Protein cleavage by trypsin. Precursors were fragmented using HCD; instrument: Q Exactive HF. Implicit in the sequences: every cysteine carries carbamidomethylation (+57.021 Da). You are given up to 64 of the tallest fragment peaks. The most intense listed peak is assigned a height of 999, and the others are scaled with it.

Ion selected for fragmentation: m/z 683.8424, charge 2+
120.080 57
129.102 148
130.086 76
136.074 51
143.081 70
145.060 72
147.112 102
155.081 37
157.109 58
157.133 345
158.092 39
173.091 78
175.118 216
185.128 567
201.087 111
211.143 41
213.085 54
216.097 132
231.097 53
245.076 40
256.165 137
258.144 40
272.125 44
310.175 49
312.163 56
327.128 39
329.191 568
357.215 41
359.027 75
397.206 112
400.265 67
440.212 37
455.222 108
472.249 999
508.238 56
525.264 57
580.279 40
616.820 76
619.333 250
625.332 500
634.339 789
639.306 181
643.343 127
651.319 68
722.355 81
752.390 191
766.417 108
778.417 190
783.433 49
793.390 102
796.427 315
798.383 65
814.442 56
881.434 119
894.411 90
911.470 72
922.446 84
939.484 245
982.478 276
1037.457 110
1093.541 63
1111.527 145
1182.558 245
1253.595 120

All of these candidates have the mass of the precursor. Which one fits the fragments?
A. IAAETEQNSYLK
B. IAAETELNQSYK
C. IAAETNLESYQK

Candidate B, IAAETELNQSYK. Matched b and y fragment ions: 9 for A, 13 for B and 9 for C.

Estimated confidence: very high
Explained peaks: 129.102: y1-H2O; 130.086: y1-NH3; 136.074: imm. Y; 147.112: y1; 157.133: a2; 185.128: b2; 256.165: b3; 272.125: int AAE; 310.175: y2; 397.206: y3; 508.238: y4-NH3; 525.264: y4; 639.306: y5; 752.390: y6; 881.434: y7; 982.478: y8; 1111.527: y9; 1182.558: y10; 1253.595: y11